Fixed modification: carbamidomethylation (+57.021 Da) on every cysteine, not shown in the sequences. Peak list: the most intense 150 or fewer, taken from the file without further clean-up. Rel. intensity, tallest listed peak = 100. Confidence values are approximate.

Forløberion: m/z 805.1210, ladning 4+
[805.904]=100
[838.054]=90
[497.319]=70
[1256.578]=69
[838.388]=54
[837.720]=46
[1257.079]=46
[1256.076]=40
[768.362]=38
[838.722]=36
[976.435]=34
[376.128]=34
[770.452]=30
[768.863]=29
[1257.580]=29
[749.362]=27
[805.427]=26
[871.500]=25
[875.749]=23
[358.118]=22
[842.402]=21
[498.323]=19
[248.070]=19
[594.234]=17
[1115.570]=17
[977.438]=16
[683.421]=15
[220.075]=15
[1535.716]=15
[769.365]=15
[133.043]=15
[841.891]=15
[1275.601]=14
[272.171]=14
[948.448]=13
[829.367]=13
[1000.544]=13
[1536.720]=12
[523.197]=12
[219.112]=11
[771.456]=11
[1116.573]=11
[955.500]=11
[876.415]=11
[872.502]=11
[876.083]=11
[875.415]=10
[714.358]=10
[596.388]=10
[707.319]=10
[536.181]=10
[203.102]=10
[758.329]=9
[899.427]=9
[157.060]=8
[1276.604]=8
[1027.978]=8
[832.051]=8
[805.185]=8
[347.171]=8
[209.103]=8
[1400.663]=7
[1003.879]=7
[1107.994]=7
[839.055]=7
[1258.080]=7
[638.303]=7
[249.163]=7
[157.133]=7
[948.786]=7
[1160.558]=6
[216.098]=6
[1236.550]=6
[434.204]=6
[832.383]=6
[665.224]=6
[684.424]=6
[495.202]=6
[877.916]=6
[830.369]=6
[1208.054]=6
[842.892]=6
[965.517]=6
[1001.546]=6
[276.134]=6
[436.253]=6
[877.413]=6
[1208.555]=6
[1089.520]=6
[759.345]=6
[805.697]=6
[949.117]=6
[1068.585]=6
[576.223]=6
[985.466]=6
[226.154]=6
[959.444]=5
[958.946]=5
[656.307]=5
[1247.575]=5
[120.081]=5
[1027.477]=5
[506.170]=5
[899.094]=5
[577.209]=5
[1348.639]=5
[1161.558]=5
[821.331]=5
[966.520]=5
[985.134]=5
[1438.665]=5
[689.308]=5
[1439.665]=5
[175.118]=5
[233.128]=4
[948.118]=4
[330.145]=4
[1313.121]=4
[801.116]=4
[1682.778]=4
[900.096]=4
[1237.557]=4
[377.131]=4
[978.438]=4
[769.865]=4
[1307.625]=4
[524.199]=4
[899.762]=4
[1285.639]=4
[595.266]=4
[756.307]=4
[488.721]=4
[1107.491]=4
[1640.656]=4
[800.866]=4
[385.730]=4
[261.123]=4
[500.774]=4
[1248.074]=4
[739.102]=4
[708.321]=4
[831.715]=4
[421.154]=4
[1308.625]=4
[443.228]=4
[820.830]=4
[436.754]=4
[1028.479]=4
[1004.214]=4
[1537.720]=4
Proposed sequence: CSQFAIPSLCHYAFPYCDETSSVPKPR 99%
Formula: C142H209N37O43S3 | Explained intensity: 70% | Backbone bonds with an ion: 20 of 26 | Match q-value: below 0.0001 | Neutral mass: 3216.455 Da | Order not shown by the fragments: C1-S2, P7-L9, Y12-F14, P24-K25
Fragment annotation:
imm. F 120.081
a_1 133.043
y_1 175.118
internal SQ 216.098
internal FA 219.112
a_2 220.075
internal PK 226.154
internal PY-CO 233.128
b_2 248.070
y_4(2+) 249.163
internal PY 261.123
y_2 272.171
internal QF 276.134
internal QFA 347.171
b_3-H2O 358.118
b_3 376.128
b_3 13C 377.131
y_7(2+) 385.730
internal PYC 421.154
internal SQFA 434.204
y_8(2+) 436.253
y_8(2+) 13C 436.754
a_4 495.202
y_4 497.319
y_4 13C 498.323
y_9(2+) 500.774
b_4-NH3 506.170
b_4 523.197
b_4 13C 524.199
internal PYCD 536.181
b_5-H2O 576.223
b_5-NH3 577.209
b_5 594.234
internal PSLCH 595.266
y_5 596.388
y_11(2+) 638.303
internal PYCDE 665.224
y_6 683.421
y_6 13C 684.424
b_6-H2O 689.308
b_6 707.319
b_6 13C 708.321
internal PSLCHY 758.329
y_13(2+) 768.362
y_13(2+) 13C 768.863
y_13(2+) 13C2 769.365
y_13(2+) 13C3 769.865
y_7 770.452
y_7 13C 771.456
parent-NH3(4+) 800.866
parent-NH3(4+) 13C 801.116
y_21(3+) 837.720
y_21(3+) 13C 838.054
y_21(3+) 13C2 838.388
y_21(3+) 13C3 838.722
y_8 871.500
y_8 13C 872.502
y_22(3+) 875.415
y_22(3+) 13C 875.749
y_22(3+) 13C2 876.083
y_22(3+) 13C3 876.415
y_23(3+) 899.094
y_23(3+) 13C 899.427
y_23(3+) 13C2 899.762
y_23(3+) 13C3 900.096
y_24(3+) 948.118
y_24(3+) 13C 948.448
y_24(3+) 13C2 948.786
y_24(3+) 13C3 949.117
y_16(2+) 958.946
y_16(2+) 13C 959.444
y_9 1000.544
y_9 13C 1001.546
y_17(2+) 1027.477
y_17(2+) 13C 1027.978
y_17(2+) 13C2 1028.479
y_18(2+) 1107.491
y_18(2+) 13C 1107.994
y_10 1115.570
y_10 13C 1116.573
y_21(2+) 1256.076
y_21(2+) 13C 1256.578
y_21(2+) 13C2 1257.079
y_21(2+) 13C3 1257.580
y_11 1275.601
y_11 13C 1276.604
y_12 1438.665
y_12 13C 1439.665
y_13 1535.716
y_13 13C 1536.720
y_13 13C2 1537.720

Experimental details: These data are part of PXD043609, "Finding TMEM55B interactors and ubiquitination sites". The sample was obtained from Homo sapiens. The study asks how the lysosomal protein TMEM55B coordinates cellular responses to oxidative stress. GFP-tagged TMEM55B (wild type or the PPXY-motif mutant P66A) was immunoprecipitated from U2OS cells treated with or without sodium arsenite, and the interactors and ubiquitination sites of TMEM55B were identified by mass spectrometry. Sample details: strain: U2OS; material: cells; genotype: overexpression of TMEM55B-GFP; extract: GFP immunoprecipitation, gel bands. Digestion protease: trypsin. The instrument in this experiment was Orbitrap Fusion Lumos; ions were fragmented by HCD.